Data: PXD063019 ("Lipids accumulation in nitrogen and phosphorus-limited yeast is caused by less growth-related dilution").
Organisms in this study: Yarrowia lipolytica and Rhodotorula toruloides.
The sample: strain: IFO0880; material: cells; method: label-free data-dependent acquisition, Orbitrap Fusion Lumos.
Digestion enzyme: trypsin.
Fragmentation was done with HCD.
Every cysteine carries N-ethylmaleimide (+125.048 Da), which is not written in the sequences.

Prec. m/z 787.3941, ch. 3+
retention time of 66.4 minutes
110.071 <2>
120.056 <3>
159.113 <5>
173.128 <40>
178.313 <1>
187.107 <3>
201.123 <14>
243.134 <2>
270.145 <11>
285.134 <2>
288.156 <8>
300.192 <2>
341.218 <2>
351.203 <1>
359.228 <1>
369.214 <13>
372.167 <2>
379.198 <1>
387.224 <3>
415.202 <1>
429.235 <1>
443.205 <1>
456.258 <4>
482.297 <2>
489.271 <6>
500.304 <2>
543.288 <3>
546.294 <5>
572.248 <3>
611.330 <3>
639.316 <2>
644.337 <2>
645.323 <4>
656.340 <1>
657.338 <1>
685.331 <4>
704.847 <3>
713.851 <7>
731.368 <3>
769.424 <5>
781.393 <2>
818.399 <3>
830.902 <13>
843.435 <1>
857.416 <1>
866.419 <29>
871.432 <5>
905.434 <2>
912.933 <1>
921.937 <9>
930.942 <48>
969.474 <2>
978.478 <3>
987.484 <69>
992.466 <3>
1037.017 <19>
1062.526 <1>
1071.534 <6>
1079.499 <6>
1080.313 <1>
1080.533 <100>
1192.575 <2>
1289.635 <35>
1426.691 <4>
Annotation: 456.26 = y4 | 543.29 = y5 +S | 644.34 = y6 +T | 731.37 = y7 +S | 818.40 = y8 +S | 905.43 = y9 +S | 992.47 = y10 +S | 1079.50 = y11 +S | 1192.58 = y12 +L | 1289.64 = y13 +P | 645.32 = y13++ | 1426.69 = y14 +H | 713.85 = y14++ | 830.90 = y16++ +SF | 866.42 = y17++ +A | 930.94 = y18++ +E | 987.48 = y19++ +L | 1037.02 = y20++ +V | 1080.53 = y21++ +S | 201.12 = b2 +SI | 288.16 = b3 +S | 387.22 = b4 +V | 500.30 = b5 +L | 704.85 = y14-H2O++ | 857.42 = y17-H2O++ | 921.94 = y18-H2O++ | 978.48 = y19-H2O++ | 270.15 = b3-H2O | 369.21 = b4-H2O | 482.30 = b5-H2O | 173.13 = a2 | 359.23 = a4 | 781.39 = p-H2O+++ | 159.11 = internal SV-CO | 187.11 = internal SV | 243.13 = internal LE | 285.13 = internal FH | 300.19 = internal ISV | 372.17 = internal SFH | 429.24 = internal SVLE | 443.21 = internal ASFH | 110.07 = imm H
Possible identities:
  SISVLEASFHPLSSSSSTSPSPR, confident, 99%
Modifications: none
Matched intensity: 89%
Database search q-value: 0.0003
Precursor neutral mass: 2359.160 Da
Order not shown by the fragments: S1-I2, S8-F9, P20-R23